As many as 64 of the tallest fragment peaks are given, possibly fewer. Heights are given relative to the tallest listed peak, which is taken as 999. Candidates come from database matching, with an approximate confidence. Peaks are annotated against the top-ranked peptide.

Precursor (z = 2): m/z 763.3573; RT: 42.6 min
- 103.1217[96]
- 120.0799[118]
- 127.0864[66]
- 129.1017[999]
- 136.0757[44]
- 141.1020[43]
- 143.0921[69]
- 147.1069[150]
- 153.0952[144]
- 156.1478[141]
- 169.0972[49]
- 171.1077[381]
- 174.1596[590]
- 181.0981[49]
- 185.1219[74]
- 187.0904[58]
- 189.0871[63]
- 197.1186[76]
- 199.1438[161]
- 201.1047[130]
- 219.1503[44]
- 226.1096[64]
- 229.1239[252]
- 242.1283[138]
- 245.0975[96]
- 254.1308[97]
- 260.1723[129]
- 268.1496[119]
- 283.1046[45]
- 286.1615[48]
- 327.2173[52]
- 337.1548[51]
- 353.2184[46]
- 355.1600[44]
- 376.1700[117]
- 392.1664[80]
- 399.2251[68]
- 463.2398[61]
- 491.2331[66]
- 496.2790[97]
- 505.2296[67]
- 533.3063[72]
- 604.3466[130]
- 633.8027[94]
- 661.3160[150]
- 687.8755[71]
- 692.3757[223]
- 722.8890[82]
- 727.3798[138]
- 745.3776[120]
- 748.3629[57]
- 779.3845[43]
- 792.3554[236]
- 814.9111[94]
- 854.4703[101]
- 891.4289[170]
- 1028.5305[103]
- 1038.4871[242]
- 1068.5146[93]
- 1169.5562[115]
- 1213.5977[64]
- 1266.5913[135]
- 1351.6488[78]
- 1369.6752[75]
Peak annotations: y4 (505.2296), y6 +GV (661.3160), y7 +M (792.3554), y8 +V (891.4289), y9 +F (1038.4871), y10 +M (1169.5562), y11 +P (1266.5913), y11²⁺ (633.8027), b2 +ST (189.0871), y1-H2O (129.1017), imm. F (120.0799)
Candidate: STAPMFVMGVNEDK (secure)
PTMs: none
Chemical formula: C65H104N16O22S2
Calculated monoisotopic mass: 1524.6953 Da
Precursor error: +3.1 ppm
Intensity explained: 30%
Bond coverage: 8 of 13
Protein match: Glyceraldehyde-3-phosphate dehydrogenase (TDH3, A6ZUK2)
Species: Saccharomyces cerevisiae
Measured neutral mass: 1524.700 Da
Specificity: one end was not made by the enzyme
Order not shown by the fragments: S1-T2, G9-V10, N11-K14

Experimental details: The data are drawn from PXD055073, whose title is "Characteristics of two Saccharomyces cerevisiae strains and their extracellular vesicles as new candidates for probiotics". Sample organism: Saccharomyces cerevisiae. Conditions of this sample: material: extracellular vesicles. enzyme=trypsin. These spectra were measured on Q Exactive.